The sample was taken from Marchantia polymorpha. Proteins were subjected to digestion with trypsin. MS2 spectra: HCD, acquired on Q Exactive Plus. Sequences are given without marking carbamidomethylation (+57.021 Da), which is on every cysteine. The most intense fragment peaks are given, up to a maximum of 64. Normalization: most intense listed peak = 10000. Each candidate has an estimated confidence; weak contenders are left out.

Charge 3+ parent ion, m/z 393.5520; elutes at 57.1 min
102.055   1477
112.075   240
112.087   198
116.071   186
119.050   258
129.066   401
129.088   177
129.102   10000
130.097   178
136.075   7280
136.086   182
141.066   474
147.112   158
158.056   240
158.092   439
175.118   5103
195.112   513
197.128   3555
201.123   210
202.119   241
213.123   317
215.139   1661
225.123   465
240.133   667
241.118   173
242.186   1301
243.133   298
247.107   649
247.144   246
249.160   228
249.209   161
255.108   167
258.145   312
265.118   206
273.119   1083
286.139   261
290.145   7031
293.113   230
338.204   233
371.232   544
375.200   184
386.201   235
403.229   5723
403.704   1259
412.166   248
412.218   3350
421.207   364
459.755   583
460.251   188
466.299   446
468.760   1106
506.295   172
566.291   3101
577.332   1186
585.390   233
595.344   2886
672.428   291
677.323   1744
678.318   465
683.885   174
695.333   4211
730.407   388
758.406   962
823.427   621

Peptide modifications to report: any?
No reportable modification.

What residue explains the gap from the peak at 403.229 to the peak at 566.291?
A gap of 163.062 fits tyrosine (Y), residue mass 163.063.

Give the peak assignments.
y1 175.118
y2 290.145
y3 403.229
y3^2+ 202.119
y4 566.291
y5 695.333
y6 823.427
y6^2+ 412.218
y7^2+ 468.760
b2 243.133
y1-17 158.092
y2-17 273.119
y3-17 386.201
y5-18 677.323
y6-17^2+ 403.704
y7-18^2+ 459.755
y7-17^2+ 460.251
b2-18 225.123
b3-18 338.204
b4-18 466.299
b5-18 595.344
b6-18 758.406
a1 102.055
a2 215.139
internal-KE-18 240.133
internal-LK 242.186
internal-KE 258.145
internal-EY-28 265.118
internal-EY 293.113
internal-KEY 421.207
imm R-17 112.087
imm Y 136.075

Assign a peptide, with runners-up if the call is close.
ELLKEYIDR (confident, 99%)